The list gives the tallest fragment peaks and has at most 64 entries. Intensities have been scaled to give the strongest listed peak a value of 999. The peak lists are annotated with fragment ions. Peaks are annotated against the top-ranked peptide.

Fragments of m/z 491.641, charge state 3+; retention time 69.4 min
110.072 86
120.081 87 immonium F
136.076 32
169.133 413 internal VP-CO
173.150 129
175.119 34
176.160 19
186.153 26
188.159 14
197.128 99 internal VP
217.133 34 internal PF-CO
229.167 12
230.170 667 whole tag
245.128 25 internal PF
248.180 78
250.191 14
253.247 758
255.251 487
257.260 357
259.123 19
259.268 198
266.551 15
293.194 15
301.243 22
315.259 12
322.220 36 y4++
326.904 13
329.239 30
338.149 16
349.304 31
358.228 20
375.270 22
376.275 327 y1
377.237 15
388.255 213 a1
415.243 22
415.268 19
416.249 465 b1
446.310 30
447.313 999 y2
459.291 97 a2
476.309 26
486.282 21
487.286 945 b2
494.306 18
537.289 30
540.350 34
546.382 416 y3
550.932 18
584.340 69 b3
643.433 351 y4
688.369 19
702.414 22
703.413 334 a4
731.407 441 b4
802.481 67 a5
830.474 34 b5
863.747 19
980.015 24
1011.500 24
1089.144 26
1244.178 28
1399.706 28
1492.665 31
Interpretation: (tmt)-WAPFVPVAK(tmt) (confidence 99%)
Monoisotopic mass: 1471.8957 Da; Neutral mass: 1471.901 Da

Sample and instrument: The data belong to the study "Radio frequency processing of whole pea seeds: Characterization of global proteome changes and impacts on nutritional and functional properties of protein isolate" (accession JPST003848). Derived from Lathyrus oleraceus subsp. oleraceus. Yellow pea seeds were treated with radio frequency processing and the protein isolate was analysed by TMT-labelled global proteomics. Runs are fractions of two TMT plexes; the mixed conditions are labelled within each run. Recorded for this sample: material: seed protein isolate. The proteins underwent trypsin digestion. Run on Q Exactive.